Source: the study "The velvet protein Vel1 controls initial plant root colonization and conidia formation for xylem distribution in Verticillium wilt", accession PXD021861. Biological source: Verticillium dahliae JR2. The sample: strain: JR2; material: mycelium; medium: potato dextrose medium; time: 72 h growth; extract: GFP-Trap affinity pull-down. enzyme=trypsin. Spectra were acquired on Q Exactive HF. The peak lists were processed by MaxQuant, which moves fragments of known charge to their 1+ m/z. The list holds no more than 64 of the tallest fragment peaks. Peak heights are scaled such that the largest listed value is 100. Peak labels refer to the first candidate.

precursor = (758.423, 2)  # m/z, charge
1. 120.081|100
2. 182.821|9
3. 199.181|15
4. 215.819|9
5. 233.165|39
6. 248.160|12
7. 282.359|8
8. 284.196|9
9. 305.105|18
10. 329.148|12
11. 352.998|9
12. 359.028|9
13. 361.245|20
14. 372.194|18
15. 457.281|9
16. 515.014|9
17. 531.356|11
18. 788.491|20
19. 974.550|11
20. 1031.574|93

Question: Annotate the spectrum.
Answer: 248.160 -> y2 +TK, 361.245 -> y3 +I, 531.356 -> y5 +GI, 788.491 -> y8 +GTV, 974.550 -> y10 +GE, 1031.574 -> y11 +G, 372.194 -> b3 +(-17.03)-QLF, 284.196 -> int(GII), 120.081 -> F immonium

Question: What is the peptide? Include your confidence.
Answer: (-17.03)-QLFIGGEGTVGIITK - 99%